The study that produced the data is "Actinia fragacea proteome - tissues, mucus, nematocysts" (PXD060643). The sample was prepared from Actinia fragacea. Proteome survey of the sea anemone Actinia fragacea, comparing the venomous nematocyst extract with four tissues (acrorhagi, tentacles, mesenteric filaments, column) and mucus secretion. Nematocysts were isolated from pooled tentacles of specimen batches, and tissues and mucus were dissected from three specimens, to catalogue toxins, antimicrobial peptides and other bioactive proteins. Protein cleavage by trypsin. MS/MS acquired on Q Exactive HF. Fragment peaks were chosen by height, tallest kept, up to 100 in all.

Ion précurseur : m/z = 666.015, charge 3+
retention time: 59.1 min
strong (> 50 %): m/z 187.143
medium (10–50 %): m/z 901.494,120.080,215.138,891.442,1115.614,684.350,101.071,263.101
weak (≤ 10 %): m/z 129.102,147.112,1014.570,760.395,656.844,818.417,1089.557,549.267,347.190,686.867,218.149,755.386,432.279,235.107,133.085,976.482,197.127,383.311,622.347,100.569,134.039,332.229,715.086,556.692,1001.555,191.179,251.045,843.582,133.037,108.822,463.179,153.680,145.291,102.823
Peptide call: TLFDFEQTLPDKETLAK
Match confidence: 99%
Mods: none; Theoretical neutral mass: 1995.0201 Da; Explained intensity: 71%; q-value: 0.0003
Explained peaks:
187.143 a2
901.494 y8
120.080 imm(F)
215.138 b2
891.442 y15 2+
1115.614 y10
684.350 internal PDKETL
101.071 imm(Q)
263.101 internal FD
129.102 y1-H2O
147.112 y1
1014.570 y9
760.395 y13 2+
686.867 y12 2+
218.149 y2
432.279 y4
235.107 internal FD-CO
197.127 b2-H2O
622.347 y11 2+